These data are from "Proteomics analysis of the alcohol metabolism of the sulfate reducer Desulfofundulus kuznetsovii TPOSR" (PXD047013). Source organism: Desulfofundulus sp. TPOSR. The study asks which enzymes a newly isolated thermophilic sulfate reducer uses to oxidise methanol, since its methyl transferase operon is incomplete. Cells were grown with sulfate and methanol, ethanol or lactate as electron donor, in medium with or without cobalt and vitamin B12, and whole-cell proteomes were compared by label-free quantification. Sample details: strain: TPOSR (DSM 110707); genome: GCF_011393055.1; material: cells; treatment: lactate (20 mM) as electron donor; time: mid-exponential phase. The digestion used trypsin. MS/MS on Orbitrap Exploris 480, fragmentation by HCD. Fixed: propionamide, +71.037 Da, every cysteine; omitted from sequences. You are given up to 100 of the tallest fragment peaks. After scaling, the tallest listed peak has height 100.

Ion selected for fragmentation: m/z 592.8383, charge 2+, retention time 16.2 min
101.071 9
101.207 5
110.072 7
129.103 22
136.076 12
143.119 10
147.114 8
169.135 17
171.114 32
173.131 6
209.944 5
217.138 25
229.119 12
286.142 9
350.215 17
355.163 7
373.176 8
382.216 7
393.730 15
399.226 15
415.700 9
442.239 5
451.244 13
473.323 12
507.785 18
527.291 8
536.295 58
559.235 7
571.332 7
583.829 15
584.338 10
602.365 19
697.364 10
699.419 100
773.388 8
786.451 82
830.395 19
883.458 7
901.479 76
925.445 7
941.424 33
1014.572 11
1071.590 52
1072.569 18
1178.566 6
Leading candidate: IGLDSPEAVRK
How sure: 0.99
Modified residues: none
Molecular formula: C51H89N15O17
Precursor error: +5.0 ppm
Share of listed intensity explained: 72%
Backbone bonds with an ion: 8 of 10
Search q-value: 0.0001
From protein: Acetyltransferase (SAMN02745219_01243, A0A1M6ELP2)
Neutral mass: 1183.662 Da
Order taken from the database: A8-R10
Peak labels:
ion	m/z
y1-H2O	129.10
a2	143.12
y1	147.11
b2	171.11
int. LD	229.12
int. GLD	286.14
y6^2	350.22
int. GLDS	373.18
y7^2	393.73
b4	399.23
y8-H2O^2	442.24
y8^2	451.24
y4	473.32
y9^2	507.79
y10-H2O^2	527.29
y10^2	536.30
prec-H2O^2	583.83
y5	602.37
y6	699.42
y7	786.45
y8	901.48
y9	1014.57
y10	1071.59